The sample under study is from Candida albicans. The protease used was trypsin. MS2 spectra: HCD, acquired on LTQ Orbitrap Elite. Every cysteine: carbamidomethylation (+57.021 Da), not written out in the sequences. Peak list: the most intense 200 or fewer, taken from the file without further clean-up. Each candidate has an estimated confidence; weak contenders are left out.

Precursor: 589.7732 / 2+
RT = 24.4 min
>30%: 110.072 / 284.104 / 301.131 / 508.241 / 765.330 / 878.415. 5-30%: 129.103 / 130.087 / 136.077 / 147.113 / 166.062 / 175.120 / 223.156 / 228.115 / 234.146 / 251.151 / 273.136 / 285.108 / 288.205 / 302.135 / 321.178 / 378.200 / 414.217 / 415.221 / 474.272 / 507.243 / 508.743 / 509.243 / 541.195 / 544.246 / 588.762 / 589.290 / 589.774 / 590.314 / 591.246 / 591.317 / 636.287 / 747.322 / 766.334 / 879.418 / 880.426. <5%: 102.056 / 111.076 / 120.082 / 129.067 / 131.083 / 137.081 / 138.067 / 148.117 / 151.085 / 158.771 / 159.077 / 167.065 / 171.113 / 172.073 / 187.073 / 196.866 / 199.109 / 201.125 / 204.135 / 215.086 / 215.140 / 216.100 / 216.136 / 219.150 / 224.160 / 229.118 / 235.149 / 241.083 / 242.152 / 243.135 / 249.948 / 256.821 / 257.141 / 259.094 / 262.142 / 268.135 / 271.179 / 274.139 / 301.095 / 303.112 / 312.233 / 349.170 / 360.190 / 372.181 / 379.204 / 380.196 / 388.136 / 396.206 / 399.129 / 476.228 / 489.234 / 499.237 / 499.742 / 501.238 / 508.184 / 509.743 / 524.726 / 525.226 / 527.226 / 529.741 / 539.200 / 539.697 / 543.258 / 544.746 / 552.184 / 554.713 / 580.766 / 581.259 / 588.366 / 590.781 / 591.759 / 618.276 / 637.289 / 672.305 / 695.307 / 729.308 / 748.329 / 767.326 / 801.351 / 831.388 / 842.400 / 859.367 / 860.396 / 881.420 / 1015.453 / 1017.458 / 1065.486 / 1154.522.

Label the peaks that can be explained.
  147.113 y(1) +K
  234.146 y(2) +S
  321.178 y(3) +S
  378.200 y(4) +G
  507.243 y(5) +E
  636.287 y(6) +E
  765.330 y(7) +E
  878.415 y(8) +I
  508.241 y(9)²⁺ +H
  301.131 b(2) +YH
  414.217 b(3) +I
  543.258 b(4) +E
  672.305 b(5) +E
  801.351 b(6) +E
  129.103 y(1)-H2O
  130.087 y(1)-NH3
  216.136 y(2)-H2O
  360.190 y(4)-H2O
  489.234 y(5)-H2O
  618.276 y(6)-H2O
  747.322 y(7)-H2O
  860.396 y(8)-H2O
  499.237 y(9)-H2O²⁺
  396.206 b(3)-H2O
  273.136 a(2)
  580.766 prec-H2O²⁺
  581.259 prec-NH3²⁺
  589.774 prec²⁺
  159.077 internal EG-CO
  187.073 internal EG
  215.140 internal IE-CO
  223.156 internal HI-CO
  241.083 internal EE-H2O
  243.135 internal IE
  251.151 internal HI
  259.094 internal EE
  372.181 internal IEE
  380.196 internal HIE
  388.136 internal EEE
  102.056 imm(E)
  110.072 imm(H)
  136.077 imm(Y)
  111.076 imm(H) isotope
  137.081 imm(Y) isotope
  148.117 y(1) isotope
  224.160 internal HI-CO isotope
  235.149 y(2) isotope
  274.139 a(2) isotope
  302.135 b(2) isotope
  379.204 y(4) isotope
  415.221 b(3) isotope
  499.742 y(9)-H2O²⁺ isotope
  508.743 y(9)²⁺ isotope
  509.243 y(9)²⁺ 2nd isotope
  509.743 y(9)²⁺ 3rd isotope
  637.289 y(6) isotope
  748.329 y(7)-H2O isotope
  766.334 y(7) isotope
  879.418 y(8) isotope
  880.426 y(8) 2nd isotope

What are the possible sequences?
YHIEEEGSSK
Certainty: 99%